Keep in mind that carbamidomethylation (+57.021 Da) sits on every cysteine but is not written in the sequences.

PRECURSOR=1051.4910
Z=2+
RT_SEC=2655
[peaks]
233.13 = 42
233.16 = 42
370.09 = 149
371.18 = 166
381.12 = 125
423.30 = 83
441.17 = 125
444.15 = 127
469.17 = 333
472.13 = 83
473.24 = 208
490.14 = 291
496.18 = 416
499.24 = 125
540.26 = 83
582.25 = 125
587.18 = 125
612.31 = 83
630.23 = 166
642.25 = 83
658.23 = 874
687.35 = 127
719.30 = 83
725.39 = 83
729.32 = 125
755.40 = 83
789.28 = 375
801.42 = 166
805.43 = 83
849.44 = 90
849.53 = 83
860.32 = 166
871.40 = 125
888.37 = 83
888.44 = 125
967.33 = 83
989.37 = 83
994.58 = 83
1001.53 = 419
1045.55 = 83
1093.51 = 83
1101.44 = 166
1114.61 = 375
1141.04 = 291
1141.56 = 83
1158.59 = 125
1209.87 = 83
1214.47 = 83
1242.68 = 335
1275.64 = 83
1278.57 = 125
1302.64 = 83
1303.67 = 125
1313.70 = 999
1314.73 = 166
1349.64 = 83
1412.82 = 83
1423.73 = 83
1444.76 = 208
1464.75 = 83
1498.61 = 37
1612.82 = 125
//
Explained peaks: 473.24 y(3) +YYK, 801.42 y(6) +NTL, 888.44 y(7) +S, 1001.53 y(8) +L, 1114.61 y(9) +L, 1242.68 y(10) +Q, 1313.70 y(11) +A, 1444.76 y(12) +M, 1612.82 y(14) +PA, 490.14 b(4), 658.23 b(6) +PA, 789.28 b(7) +M, 860.32 b(8) +A, 1101.44 b(10) +QL, 472.13 b(4)-H2O, 499.24 int(PAMAQ)
Match: [Gln->pyro-Glu]-QMSCPAMAQLLSNTLYYK [very high, 99%]
Monoisotopic mass: 2100.9683 Da
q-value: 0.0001
Residues whose order the peaks leave open: Q1-C4, P5-A6, N13-L15, Y16-K18

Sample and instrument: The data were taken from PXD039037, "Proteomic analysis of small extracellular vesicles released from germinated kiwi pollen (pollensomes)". The sample was obtained from Actinidia chinensis. Sample conditions: material: extracellular vesicles from pollen; treatment: germinated pollen; medium: germination medium (10% sucrose, boric acid, calcium nitrate). The sample was digested using trypsin. Source instrument: TripleTOF 6600.